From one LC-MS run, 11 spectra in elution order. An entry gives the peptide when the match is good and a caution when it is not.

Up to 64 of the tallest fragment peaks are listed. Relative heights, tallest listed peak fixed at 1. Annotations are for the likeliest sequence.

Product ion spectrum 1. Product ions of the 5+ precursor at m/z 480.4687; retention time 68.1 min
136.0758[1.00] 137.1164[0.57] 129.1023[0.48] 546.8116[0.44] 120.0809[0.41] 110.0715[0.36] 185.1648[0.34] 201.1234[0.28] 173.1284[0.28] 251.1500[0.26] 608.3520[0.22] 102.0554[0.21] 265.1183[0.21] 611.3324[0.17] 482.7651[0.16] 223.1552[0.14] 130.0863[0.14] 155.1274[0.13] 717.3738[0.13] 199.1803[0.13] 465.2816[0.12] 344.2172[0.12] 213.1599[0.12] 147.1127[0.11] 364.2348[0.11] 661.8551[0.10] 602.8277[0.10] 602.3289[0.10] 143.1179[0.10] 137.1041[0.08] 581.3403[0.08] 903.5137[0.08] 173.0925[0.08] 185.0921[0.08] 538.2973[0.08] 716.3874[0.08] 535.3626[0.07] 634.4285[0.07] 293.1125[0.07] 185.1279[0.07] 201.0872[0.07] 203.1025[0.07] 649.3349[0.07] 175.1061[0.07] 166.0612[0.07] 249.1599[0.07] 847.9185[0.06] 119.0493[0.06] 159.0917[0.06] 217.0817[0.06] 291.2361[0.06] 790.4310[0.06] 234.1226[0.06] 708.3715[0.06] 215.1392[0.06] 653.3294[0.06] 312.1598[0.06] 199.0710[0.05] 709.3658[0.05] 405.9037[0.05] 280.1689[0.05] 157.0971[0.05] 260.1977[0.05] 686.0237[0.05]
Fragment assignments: y1 +K = 147.1127; y5²⁺ = 344.2172; y7²⁺ +LE = 465.2816; y8²⁺ +Y = 546.8116; y9²⁺ +E = 611.3324; y10²⁺ +T = 661.8551; y13²⁺ +EDQ = 847.9185; b2 +VI = 213.1599; y1-H2O = 129.1023; y1-NH3 = 130.0863; y8-NH3²⁺ = 538.2973; y9-H2O²⁺ = 602.3289; y11-NH3²⁺ = 717.3738; a2 = 185.1648; int ILH = 364.2348; imm(E) = 102.0554; imm(H) = 110.0715; imm(Y) = 136.0758; y9-H2O²⁺+i = 602.8277
Match: VILHLKEDQTEYLEERRVK, probability 0.90
Calculated monoisotopic mass: 2397.3016 Da
Precursor mass error: +2.3 ppm
Explained intensity: 46%
Precursor neutral mass: 2397.307 Da

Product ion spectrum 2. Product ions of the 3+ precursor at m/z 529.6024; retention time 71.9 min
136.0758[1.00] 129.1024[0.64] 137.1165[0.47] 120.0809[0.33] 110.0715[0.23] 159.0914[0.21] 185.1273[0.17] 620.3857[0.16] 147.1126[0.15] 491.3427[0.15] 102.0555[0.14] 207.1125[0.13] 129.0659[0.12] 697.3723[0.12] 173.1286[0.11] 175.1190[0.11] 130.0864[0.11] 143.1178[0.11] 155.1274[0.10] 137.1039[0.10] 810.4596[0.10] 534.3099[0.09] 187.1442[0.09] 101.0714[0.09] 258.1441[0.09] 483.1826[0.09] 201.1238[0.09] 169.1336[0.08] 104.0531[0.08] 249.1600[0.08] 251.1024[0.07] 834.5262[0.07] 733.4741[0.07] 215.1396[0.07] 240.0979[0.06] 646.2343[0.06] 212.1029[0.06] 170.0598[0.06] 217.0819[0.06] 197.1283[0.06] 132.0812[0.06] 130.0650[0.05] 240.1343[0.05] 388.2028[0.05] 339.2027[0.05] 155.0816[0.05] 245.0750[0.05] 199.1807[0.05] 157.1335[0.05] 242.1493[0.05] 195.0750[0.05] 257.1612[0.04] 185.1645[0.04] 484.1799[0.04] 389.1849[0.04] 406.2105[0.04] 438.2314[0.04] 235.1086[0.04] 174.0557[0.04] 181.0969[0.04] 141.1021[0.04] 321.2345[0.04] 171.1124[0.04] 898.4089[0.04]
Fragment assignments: y1 +K = 147.1126; y3 +QM = 406.2105; y4 +K = 534.3099; y5 +Y = 697.3723; y6 +L = 810.4596; y1-H2O = 129.1024; y1-NH3 = 130.0864; y3-H2O = 388.2028; y3-NH3 = 389.1849; b2-NH3 = 240.0979; b4-H2O = 483.1826; b5-H2O = 646.2343; a1 = 101.0714; imm(E) = 102.0555; imm(M) = 104.0531; imm(Y) = 136.0758
Match: QQEDYLLYKQMK, probability 0.90
Calculated monoisotopic mass: 1585.7810 Da
Precursor mass error: +2.7 ppm
Explained intensity: 40%
Species: Homo sapiens
Precursor neutral mass: 1585.785 Da

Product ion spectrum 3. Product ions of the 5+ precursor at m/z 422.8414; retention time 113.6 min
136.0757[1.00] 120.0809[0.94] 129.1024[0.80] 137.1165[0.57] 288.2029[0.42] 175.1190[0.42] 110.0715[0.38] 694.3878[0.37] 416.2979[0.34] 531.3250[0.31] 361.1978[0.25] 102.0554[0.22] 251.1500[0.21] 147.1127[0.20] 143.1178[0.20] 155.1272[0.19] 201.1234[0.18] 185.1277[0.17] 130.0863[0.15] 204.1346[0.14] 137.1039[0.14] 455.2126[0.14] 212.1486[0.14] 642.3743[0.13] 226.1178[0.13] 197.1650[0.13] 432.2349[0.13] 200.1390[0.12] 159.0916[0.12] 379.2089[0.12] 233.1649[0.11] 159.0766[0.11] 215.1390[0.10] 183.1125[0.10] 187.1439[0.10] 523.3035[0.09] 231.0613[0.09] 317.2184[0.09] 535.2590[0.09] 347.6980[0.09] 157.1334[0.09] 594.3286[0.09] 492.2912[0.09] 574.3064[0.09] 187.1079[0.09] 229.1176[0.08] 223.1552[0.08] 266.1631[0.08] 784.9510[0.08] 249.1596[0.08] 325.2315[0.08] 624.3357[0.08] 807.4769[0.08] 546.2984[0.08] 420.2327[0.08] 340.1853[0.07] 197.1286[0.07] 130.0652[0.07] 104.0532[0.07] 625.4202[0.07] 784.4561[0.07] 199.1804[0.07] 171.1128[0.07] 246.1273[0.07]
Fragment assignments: y1 +R = 175.1190; y2 +L = 288.2029; y3 +K = 416.2979; y4 +D = 531.3250; y4²⁺ = 266.1631; y5 +Y = 694.3878; y5²⁺ = 347.6980; y6 +L = 807.4769; y12²⁺ = 784.4561; y12³⁺ = 523.3035; y3-NH3²⁺ = 200.1390; b3-NH3 = 340.1853; b4-NH3 = 455.2126; imm(E) = 102.0554; imm(F) = 120.0809; imm(Y) = 136.0757; y12²⁺+i = 784.9510
Match: KLDDASKRLEFLYDKLR, probability 0.90
Calculated monoisotopic mass: 2109.1582 Da
Precursor mass error: +5.9 ppm
Explained intensity: 42%
Species: Homo sapiens
Precursor neutral mass: 2109.171 Da

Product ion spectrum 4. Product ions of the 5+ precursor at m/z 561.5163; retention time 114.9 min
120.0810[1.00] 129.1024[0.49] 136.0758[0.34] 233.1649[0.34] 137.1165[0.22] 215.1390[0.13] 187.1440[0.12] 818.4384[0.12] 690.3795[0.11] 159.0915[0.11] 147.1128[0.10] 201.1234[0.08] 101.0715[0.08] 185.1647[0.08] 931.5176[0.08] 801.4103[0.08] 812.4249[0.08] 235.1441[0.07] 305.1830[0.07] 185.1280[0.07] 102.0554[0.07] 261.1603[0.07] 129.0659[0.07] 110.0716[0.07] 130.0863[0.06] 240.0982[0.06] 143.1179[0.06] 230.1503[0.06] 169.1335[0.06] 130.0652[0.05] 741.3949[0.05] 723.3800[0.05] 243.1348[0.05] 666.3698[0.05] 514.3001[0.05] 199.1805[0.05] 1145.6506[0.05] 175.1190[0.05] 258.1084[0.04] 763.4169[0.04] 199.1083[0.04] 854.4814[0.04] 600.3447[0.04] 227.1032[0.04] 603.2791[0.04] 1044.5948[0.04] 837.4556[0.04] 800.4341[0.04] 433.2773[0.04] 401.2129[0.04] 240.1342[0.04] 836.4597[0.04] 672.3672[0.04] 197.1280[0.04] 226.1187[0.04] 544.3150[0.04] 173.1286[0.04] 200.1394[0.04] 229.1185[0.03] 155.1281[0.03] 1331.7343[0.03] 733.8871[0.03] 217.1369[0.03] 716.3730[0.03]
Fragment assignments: y1 +K = 147.1128; y3 +SA = 305.1830; y4 +K = 433.2773; y6 +EQ = 690.3795; y7 +Q = 818.4384; y8 +L = 931.5176; y10 +TL = 1145.6506; y11 +W = 1331.7343; y11²⁺ = 666.3698; b2 +FL = 261.1603; y1-H2O = 129.1024; y1-NH3 = 130.0863; y2-H2O = 200.1394; y2-NH3 = 201.1234; y5-NH3 = 544.3150; y6-H2O = 672.3672; y7-H2O = 800.4341; y7-NH3 = 801.4103; y7-NH3²⁺ = 401.2129; y14-H2O²⁺ = 836.4597; a2 = 233.1649; int TL-CO = 187.1440; int TL-H2O = 197.1280; int TL = 215.1390; int TK = 230.1503; int EQ-H2O = 240.0982; int LE = 243.1348; int EQ = 258.1084; int WTLL = 514.3001; imm(Q) = 101.0715; imm(E) = 102.0554; imm(F) = 120.0810; imm(W) = 159.0915
Match: FLEQQNKLLETKWTLLQEQKSAK, probability 0.90
Calculated monoisotopic mass: 2802.5280 Da
Precursor mass error: +6.1 ppm
Explained intensity: 66%
Species: Homo sapiens
Precursor neutral mass: 2802.545 Da

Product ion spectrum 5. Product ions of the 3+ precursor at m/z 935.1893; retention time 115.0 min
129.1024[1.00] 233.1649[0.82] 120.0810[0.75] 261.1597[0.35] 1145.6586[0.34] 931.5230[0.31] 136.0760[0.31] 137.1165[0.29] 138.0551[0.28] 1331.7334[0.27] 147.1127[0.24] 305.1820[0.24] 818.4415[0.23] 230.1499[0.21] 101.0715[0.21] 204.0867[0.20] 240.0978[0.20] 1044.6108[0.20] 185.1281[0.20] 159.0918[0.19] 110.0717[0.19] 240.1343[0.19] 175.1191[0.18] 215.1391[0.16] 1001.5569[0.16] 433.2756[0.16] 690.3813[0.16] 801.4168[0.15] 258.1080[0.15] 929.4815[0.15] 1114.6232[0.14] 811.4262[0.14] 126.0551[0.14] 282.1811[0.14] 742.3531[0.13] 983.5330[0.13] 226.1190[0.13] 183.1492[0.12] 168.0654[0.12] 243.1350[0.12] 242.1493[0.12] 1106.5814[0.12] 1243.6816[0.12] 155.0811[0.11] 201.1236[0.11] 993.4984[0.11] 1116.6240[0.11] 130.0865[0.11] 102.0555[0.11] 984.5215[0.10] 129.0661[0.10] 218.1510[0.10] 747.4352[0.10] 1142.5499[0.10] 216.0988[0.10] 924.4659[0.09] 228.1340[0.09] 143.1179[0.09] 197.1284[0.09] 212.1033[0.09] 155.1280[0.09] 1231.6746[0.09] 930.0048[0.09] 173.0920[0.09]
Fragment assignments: y1 +K = 147.1127; y2 +A = 218.1510; y3 +S = 305.1820; y4 +K = 433.2756; y6 +EQ = 690.3813; y7 +Q = 818.4415; y8 +L = 931.5230; y9 +L = 1044.6108; y10 +T = 1145.6586; y11 +W = 1331.7334; b2 +FL = 261.1597; b8 = 1001.5569; b9 +L = 1114.6232; b10 +E = 1243.6816; y1-H2O = 129.1024; y1-NH3 = 130.0865; y2-NH3 = 201.1236; y7-NH3 = 801.4168; b6-H2O = 742.3531; b8-H2O = 983.5330; b8-NH3 = 984.5215; a2 = 233.1649; int TL-H2O = 197.1284; int TL = 215.1391; int TK = 230.1499; int EQ-H2O = 240.0978; int LQ = 242.1493; int LE = 243.1350; int EQ = 258.1080; imm(Q) = 101.0715; imm(E) = 102.0555; imm(F) = 120.0810; imm(W) = 159.0918
Match: FLEQQNKLLETKWTLLQEQKSAK, probability 0.99
Calculated monoisotopic mass: 2802.5280 Da
Precursor mass error: +6.4 ppm
Explained intensity: 64%
Species: Homo sapiens
Precursor neutral mass: 2802.546 Da

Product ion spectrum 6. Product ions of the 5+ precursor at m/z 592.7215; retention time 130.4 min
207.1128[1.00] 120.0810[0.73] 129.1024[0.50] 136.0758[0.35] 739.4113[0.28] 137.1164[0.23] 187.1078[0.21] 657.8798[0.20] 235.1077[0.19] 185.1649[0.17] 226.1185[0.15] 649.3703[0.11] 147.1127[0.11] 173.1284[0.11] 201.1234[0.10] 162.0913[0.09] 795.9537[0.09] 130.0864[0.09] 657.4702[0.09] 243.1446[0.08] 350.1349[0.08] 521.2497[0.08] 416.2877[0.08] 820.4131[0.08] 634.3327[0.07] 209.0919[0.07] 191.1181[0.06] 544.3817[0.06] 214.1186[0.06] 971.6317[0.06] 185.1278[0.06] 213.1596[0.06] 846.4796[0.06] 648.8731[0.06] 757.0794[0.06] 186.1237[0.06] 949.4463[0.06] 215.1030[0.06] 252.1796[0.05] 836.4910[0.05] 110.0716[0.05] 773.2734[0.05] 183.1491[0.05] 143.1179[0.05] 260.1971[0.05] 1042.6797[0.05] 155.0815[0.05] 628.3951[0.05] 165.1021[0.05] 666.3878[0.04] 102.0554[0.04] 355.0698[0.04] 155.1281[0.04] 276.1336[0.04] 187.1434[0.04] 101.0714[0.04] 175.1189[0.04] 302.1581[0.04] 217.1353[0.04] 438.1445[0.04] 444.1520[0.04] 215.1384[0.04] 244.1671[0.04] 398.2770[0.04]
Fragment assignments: y1 +K = 147.1127; y2 +L = 260.1971; y4 +GV = 416.2877; y5 +K = 544.3817; y6 +L = 657.4702; y10 = 971.6317; y14²⁺ = 628.3951; y23³⁺ = 757.0794; b2 +SF = 235.1077; b3 +D = 350.1349; y1-H2O = 129.1024; y1-NH3 = 130.0864; y4-H2O = 398.2770; a2 = 207.1128; int GGV = 214.1186; int KGG = 243.1446; int PGC(cam)E = 444.1520; imm(E) = 102.0554; imm(F) = 120.0810
Match: SFDVNKPGC(cam)EVDDLKGGVAGGSILKGVLK, probability 0.90
Calculated monoisotopic mass: 2958.5485 Da
Precursor mass error: +7.6 ppm
Explained intensity: 47%
Precursor neutral mass: 2958.571 Da

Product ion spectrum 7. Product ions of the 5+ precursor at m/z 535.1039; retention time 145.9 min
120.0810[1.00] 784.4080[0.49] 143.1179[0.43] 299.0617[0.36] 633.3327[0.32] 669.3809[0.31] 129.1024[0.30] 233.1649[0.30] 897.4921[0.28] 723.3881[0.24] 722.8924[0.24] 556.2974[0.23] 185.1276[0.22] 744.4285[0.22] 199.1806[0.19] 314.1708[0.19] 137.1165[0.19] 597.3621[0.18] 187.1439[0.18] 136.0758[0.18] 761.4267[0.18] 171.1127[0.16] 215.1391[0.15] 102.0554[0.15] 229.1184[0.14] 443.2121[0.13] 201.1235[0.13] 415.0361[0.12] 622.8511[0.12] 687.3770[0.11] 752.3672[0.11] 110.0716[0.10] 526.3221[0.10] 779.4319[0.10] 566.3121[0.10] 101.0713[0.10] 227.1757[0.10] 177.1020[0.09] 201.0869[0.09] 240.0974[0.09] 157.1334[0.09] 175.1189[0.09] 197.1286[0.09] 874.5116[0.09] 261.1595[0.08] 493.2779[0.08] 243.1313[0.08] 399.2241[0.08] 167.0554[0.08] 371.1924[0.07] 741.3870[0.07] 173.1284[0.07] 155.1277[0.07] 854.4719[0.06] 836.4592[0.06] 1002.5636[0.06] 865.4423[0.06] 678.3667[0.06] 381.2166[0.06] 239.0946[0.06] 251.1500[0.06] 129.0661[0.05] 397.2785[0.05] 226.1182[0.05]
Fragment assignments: y1 +R = 175.1189; y6 = 633.3327; y7 +K = 761.4267; y7²⁺ = 381.2166; y8 +L = 874.5116; y9 +Q = 1002.5636; y10²⁺ +E = 566.3121; y11²⁺ +L = 622.8511; y12²⁺ +E = 687.3770; y13²⁺ +A = 722.8924; y14²⁺ +L = 779.4319; b2 +FL = 261.1595; y9-NH3²⁺ = 493.2779; y12-H2O²⁺ = 678.3667; a2 = 233.1649; int LAE = 314.1708; int LEQ = 371.1924; int AELE = 443.2121; imm(Q) = 101.0713; imm(E) = 102.0554; imm(F) = 120.0810; y13²⁺+i = 723.3881
Match: FLEQQNKILLAELEQLKGQ(deam)GKSR, probability 0.99
Calculated monoisotopic mass: 2670.4705 Da
Precursor mass error: +4.7 ppm
Explained intensity: 38%
Species: Homo sapiens
Precursor neutral mass: 2670.483 Da

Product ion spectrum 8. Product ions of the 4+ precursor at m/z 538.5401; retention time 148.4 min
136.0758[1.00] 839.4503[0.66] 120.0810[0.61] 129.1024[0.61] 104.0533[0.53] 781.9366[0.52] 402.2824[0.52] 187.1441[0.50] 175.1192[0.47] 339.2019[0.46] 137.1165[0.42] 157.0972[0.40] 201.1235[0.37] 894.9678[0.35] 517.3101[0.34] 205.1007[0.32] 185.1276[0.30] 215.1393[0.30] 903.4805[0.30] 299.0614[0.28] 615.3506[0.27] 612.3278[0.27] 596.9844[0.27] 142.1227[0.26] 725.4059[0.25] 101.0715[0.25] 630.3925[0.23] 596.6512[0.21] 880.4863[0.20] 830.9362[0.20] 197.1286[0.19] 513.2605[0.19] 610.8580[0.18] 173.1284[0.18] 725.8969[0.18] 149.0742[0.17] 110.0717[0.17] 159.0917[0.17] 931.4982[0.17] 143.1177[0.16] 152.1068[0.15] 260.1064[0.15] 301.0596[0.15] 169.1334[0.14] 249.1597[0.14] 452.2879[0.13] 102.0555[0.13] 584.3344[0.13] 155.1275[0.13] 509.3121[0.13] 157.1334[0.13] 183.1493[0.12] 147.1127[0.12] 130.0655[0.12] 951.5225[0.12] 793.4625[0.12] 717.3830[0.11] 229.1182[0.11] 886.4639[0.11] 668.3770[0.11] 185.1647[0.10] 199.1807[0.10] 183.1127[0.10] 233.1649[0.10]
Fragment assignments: y1 +R = 175.1192; y3 +KV = 402.2824; y4 +D = 517.3101; y5 +L = 630.3925; y6 +Y = 793.4625; y7 +S = 880.4863; y8 +A = 951.5225; y10²⁺ +RL = 610.8580; y11²⁺ +D = 668.3770; y13²⁺ +LN = 781.9366; y14²⁺ +N(deam) = 839.4503; y15²⁺ +Q = 903.4805; b2 +LT = 215.1393; y14-NH3²⁺ = 830.9362; y15-NH3²⁺ = 894.9678; b2-H2O = 197.1286; a2 = 187.1441; int LA-CO = 157.1334; int LA = 185.1276; int N(deam)L-CO = 201.1235; int N(deam)L = 229.1182; int MQ = 260.1064; imm(Q) = 101.0715; imm(M) = 104.0533; imm(Y) = 136.0758
Match: LTMQN(deam)LNDRLASYLDKVR, probability 0.50; or ITMQN(deam)LNDRLASYLDKVR, probability 0.50
The sequence fits with Ile and with Leu.
Precursor neutral mass: 2150.131 Da

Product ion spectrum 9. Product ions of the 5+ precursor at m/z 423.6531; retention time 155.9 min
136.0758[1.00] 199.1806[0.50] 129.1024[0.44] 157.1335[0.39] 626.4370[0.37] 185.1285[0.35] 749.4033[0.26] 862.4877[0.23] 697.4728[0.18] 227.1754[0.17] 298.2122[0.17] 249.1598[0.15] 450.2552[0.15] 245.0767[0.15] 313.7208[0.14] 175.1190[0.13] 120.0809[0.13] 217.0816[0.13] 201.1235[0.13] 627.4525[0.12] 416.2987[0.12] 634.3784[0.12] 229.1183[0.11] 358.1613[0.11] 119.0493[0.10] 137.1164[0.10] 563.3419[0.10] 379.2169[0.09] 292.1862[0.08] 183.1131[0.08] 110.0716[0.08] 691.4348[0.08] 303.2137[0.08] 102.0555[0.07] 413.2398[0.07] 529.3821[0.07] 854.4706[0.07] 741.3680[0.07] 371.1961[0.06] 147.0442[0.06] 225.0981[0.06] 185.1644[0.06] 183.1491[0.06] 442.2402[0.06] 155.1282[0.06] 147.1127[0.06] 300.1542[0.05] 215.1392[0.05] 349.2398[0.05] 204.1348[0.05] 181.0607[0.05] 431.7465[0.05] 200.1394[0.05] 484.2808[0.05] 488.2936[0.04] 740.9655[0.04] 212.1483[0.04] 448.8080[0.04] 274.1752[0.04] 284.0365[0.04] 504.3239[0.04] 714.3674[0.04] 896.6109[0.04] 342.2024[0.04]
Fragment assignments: y1 +R = 175.1190; y2 +K = 303.2137; y3 +L = 416.2987; y4 +I = 529.3821; y5 +P = 626.4370; y5²⁺ = 313.7208; y6 +A = 697.4728; y6²⁺ = 349.2398; y8 +AK = 896.6109; y8²⁺ = 448.8080; y12²⁺ = 691.4348; y13²⁺ +V = 740.9655; y3-NH3²⁺ = 200.1394; y9-H2O²⁺ = 504.3239; a2 = 249.1598; int VEA = 300.1542; int EIV = 342.2024; int LDE = 358.1613; imm(E) = 102.0555; imm(Y) = 136.0758
Match: YLDEIVKEVEAKAPILKR, probability 0.99
Calculated monoisotopic mass: 2113.2147 Da
Precursor mass error: +6.8 ppm
Explained intensity: 35%
Species: Homo sapiens
Precursor neutral mass: 2113.229 Da

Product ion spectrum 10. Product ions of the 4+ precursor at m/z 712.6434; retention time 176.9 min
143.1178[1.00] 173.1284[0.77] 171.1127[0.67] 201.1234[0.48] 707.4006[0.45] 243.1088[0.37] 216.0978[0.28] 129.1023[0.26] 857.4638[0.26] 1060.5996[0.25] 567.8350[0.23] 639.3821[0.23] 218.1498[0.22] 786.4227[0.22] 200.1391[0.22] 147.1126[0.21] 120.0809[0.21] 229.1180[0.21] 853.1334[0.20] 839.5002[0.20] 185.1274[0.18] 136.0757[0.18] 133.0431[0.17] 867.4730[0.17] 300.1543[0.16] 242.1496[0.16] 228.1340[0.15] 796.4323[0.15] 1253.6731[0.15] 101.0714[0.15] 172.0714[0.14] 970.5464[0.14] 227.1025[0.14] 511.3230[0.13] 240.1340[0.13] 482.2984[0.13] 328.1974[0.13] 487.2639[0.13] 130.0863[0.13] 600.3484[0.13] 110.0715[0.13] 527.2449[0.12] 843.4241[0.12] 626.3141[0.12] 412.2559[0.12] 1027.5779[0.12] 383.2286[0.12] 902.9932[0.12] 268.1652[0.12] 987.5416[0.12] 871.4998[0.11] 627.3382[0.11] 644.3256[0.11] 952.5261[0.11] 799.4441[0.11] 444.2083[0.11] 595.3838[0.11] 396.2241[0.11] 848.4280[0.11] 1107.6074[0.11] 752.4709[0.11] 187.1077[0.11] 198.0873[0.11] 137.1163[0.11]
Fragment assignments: y1 +K = 147.1126; y2 +A = 218.1498; y11²⁺ = 567.8350; y20²⁺ = 1060.5996; y20³⁺ = 707.4006; b2 +AV = 171.1127; b3 +A = 242.1496; y1-H2O = 129.1023; y1-NH3 = 130.0863; y2-H2O = 200.1391; y2-NH3 = 201.1234; a2 = 143.1178; int VAG = 228.1340; int AGN = 243.1088; int PGL = 268.1652; int PGLQ = 396.2241; imm(Q) = 101.0714; imm(F) = 120.0809; imm(Y) = 136.0757
Match: AVAGNISDPGLQKSFLDSGYRILGAVAK, probability 0.60
Precursor neutral mass: 2846.544 Da

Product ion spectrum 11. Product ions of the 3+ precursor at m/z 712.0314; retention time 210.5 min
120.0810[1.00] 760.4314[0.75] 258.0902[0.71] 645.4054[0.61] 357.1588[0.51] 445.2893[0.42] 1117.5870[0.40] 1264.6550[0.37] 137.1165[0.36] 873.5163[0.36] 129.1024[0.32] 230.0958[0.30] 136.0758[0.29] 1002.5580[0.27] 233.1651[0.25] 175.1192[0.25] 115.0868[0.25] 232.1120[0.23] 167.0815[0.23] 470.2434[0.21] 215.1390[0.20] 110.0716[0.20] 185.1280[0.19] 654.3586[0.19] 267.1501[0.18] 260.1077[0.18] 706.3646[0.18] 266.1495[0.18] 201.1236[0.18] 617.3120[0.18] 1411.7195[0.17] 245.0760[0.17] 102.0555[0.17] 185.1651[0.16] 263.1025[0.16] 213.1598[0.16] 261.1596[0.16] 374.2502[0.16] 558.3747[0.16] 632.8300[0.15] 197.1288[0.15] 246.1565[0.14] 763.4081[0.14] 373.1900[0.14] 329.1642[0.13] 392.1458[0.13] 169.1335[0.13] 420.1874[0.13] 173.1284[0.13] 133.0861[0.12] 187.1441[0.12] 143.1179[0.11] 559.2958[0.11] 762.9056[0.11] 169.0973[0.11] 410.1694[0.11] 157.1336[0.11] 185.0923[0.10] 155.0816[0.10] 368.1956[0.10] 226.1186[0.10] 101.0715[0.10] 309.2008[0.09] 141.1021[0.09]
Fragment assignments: y1 +R = 175.1192; y2 +A = 246.1565; y3 +K = 374.2502; y4 +A = 445.2893; y5 +I = 558.3747; y6 +S = 645.4054; y7 +D = 760.4314; y8 +L = 873.5163; y9 +E = 1002.5580; y10 +D = 1117.5870; y10²⁺ = 559.2958; y11 +F = 1264.6550; y11²⁺ = 632.8300; y12 +F = 1411.7195; y12²⁺ = 706.3646; y13²⁺ +L = 762.9056; a2 = 155.0816; a3 = 226.1186; int AP-CO = 141.1021; int IA-CO = 157.1336; int AP = 169.0973; int SI-CO = 173.1284; int IA = 185.1280; int VL-CO = 185.1651; int SI = 201.1236; int VL = 213.1598; int PC(cam)-CO = 230.0958; int C(cam)V-CO = 232.1120; int LF-CO = 233.1651; int DE = 245.0760; int PC(cam) = 258.0902; int C(cam)V = 260.1077; int LF = 261.1596; int FD = 263.1025; int PC(cam)V = 357.1588; int C(cam)VL = 373.1900; int FDE = 392.1458; int FFD = 410.1694; int PC(cam)VL = 470.2434; int PC(cam)VLF = 617.3120; imm(Q) = 101.0715; imm(E) = 102.0555; imm(F) = 120.0810; y13²⁺+i = 763.4081
Match: (pyro)-QAAPC(cam)VLFFDELDSIAKAR, probability 0.99
Calculated monoisotopic mass: 2133.0565 Da
Precursor mass error: +7.4 ppm
Explained intensity: 75%
Species: Homo sapiens
Precursor neutral mass: 2133.072 Da

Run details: Taxon: Homo sapiens. Conditions of this sample: material: breast tumour tissue (FFPE) spiked with super-SILAC mix. Enzyme used for proteolysis: trypsin. The spectra were recorded with HCD fragmentation.